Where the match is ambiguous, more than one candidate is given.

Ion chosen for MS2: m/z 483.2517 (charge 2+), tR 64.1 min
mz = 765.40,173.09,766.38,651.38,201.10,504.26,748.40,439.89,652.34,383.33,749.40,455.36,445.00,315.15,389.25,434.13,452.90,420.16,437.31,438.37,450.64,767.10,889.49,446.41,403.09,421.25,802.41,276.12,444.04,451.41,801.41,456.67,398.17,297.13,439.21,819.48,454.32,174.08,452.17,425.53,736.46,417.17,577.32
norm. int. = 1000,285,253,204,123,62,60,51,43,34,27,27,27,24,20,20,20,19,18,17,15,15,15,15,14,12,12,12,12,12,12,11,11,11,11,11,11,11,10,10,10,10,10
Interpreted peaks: 173.09 -> a2, 201.10 -> b2, 315.15 -> b3, 383.33 -> y6 2+, 389.25 -> y3, 439.89 -> y7 2+, 504.26 -> y4, 651.38 -> y5, 652.34 -> y5 isotope, 748.40 -> y6-NH3, 749.40 -> y6-NH3 isotope, 765.40 -> y6, 766.38 -> y6 isotope
Proposed peptides: {"SLNFDLEK": "99%"}
Protein: DNA topoisomerase (ATP-hydrolyzing) (gyrA, Q600B1) | Position in protein: 402-409 | Taxon: Mesomycoplasma hyopneumoniae | Order taken from the database: L6-K8

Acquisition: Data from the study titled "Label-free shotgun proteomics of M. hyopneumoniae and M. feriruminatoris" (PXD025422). Species in the dataset: Mesomycoplasma hyopneumoniae 232 and Mycoplasma feriruminatoris. Protease: trypsin. Peptides were fragmented with CID and the spectra were recorded on LTQ Orbitrap Velos. MS2 resolution: low (0.5 m/z tolerance).